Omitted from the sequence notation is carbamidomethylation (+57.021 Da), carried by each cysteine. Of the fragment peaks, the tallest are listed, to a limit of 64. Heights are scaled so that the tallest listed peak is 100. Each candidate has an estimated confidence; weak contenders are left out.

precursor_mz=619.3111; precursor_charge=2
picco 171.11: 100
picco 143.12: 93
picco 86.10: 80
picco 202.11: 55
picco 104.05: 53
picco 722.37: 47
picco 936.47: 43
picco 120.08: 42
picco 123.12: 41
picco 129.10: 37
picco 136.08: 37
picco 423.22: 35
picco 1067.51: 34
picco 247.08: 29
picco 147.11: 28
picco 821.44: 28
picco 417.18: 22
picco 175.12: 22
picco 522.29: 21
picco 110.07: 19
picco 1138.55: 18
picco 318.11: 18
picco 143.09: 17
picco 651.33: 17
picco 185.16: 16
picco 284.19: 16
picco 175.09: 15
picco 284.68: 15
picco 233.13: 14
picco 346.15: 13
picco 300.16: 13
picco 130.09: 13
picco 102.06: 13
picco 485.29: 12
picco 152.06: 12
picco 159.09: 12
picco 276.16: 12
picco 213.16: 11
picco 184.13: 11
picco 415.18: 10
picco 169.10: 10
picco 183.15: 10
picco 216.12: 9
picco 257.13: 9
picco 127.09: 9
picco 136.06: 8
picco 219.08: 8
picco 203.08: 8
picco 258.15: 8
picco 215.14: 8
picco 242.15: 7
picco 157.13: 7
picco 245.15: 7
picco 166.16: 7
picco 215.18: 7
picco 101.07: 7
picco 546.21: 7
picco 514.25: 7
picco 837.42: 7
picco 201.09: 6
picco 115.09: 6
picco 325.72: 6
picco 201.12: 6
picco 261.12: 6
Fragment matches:
102.06 → Imm-E
104.05 → Imm-M
120.08 → Imm-F
129.10 → y1-H2O
130.09 → y1-NH3
143.12 → a2
147.11 → y1
171.11 → b2
175.09 → int. AM-CO
201.09 → int. AE
203.08 → int. AM
219.08 → int. MD-CO
247.08 → int. MD
258.15 → y2-H2O
276.16 → y2
300.16 → int. VAE
318.11 → int. AMD
346.15 → int. MDV
415.18 → int. DVAE
417.18 → b4
423.22 → y3
522.29 → y4
651.33 → y5
722.37 → y6
821.44 → y7
936.47 → y8
1067.51 → y9
1138.55 → y10
Sequences that fit:
  VAMDVAEVFEK: 0.99
Mods: none
Formula: C55H88N12O18S
Precursor error: +1.3 ppm
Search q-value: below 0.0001
Protein match: 4-hydroxy-3-methylbut-2-en-1-yl diphosphate synthase (ferredoxin), chloroplastic (HDS, D7FRY5)
Residues: 118-128
Observed mass: 1236.608 Da

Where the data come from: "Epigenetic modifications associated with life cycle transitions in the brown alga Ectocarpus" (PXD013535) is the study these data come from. The material is from Ectocarpus siliculosus. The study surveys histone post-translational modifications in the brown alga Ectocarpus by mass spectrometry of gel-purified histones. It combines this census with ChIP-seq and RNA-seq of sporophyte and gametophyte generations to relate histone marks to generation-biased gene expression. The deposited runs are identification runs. Recorded for this sample: strain: Ec32; material: histones from isolated nuclei; extract: acid-extracted histones, SDS-PAGE gel band, protease digest. Digestion was done with trypsin. These are HCD spectra acquired on Q Exactive HF-X.